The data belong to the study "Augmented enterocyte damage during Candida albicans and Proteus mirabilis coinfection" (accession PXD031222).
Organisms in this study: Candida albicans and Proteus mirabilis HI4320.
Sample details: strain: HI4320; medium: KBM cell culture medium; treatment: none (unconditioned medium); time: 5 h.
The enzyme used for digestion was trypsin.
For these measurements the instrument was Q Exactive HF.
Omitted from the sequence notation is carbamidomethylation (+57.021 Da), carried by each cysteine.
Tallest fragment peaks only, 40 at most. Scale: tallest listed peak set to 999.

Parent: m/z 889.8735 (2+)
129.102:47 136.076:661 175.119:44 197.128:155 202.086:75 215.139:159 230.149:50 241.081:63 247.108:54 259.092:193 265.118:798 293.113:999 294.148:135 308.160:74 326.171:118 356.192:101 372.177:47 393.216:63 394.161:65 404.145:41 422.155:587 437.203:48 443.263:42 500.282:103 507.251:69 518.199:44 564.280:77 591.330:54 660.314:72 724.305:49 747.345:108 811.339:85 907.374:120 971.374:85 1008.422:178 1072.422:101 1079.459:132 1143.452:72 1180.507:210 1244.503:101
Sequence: YEEITATCSCGNVM[+15.9949]K - 99%
Molecular formula: C71H115N19O28S3
Monoisotopic mass: 1777.7321 Da
Precursor mass error: +0.2 ppm
Intensity explained: 89%
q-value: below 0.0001
Taxon: Proteus mirabilis
Measured neutral mass: 1777.732 Da
Ion assignments:
293.113	b2
265.118	a2
136.076	imm Y
422.155	b3
1180.507	y11-CH4SO
259.092	internal-EE
1008.422	y9-CH4SO
215.139	internal-IT
197.128	internal-IT-H2O
294.148	y2
1079.459	y10-CH4SO
907.374	y8-CH4SO
747.345	y7-CH4SO
500.282	y5-CH4SO
1244.503	y11
1072.422	y9
811.339	y7
971.374	y8
564.280	y5
660.314	y6-CH4SO
1143.452	y10
394.161	a3
393.216	y3
241.081	internal-EE-H2O
230.149	y2-CH4SO
724.305	y6
372.177	internal-EEI
129.102	y1-H2O
443.263	y4-CH4SO
404.145	b3-H2O